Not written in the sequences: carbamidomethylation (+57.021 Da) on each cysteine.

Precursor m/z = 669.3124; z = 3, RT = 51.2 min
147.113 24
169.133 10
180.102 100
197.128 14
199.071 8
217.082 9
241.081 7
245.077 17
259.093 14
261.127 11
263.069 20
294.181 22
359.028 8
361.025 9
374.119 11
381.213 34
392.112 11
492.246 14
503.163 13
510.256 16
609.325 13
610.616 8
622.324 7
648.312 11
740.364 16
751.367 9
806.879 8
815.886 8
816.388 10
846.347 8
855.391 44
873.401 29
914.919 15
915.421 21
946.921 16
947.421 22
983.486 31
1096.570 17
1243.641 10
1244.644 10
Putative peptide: IM(+15.99)DEEEFLKDMVESFK
ID confidence: 99%
PTMs: oxidation on M2 | Chemical formula: C88H136N18O31S2 | Monoisotopic mass: 2004.9060 Da | Share of listed intensity explained: 79% | Bond coverage: 14 of 15 | Species: Acetivibrio thermocellus | Measured neutral mass: 2004.915 Da | Order not shown by the fragments: none
Annotation:
* 147.113 = y1
* 197.128 = b2-CH4SO
* 199.071 = internal ES-H2O
* 217.082 = internal ES
* 241.081 = internal EE-H2O
* 245.077 = internal DE
* 259.093 = internal EE
* 261.127 = b2
* 263.069 = internal M(+15.99)D
* 294.181 = y2
* 374.119 = internal DEE
* 381.213 = y3
* 392.112 = internal M(+15.99)DE
* 492.246 = y8 2+
* 503.163 = internal DEEE
* 510.256 = y4
* 609.325 = y5
* 622.324 = y10 2+
* 740.364 = y6
* 751.367 = y12 2+
* 806.879 = y13-H2O 2+
* 815.886 = y13 2+
* 816.388 = y13 2+ iso1
* 846.347 = b7-CH4SO
* 855.391 = y7
* 873.401 = y14 2+
* 914.919 = y15-CH4SO 2+
* 915.421 = y15-CH4SO 2+ iso1
* 946.921 = y15 2+
* 947.421 = y15 2+ iso1
* 983.486 = y8
* 1096.570 = y9
* 1243.641 = y10
* 1244.644 = y10 iso1

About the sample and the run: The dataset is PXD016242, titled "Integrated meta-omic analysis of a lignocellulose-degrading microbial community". Experimental condition: organism: SEM1b microbial consortium (Ruminiclostridium thermocellum, Coprothermobacter proteolyticus, Methanothermobacter thermautotrophicus and others); material: cells from culture; medium: spruce cellulose medium; time: 13 h. Digestion protease: trypsin. MS2 spectra: HCD, acquired on Q Exactive.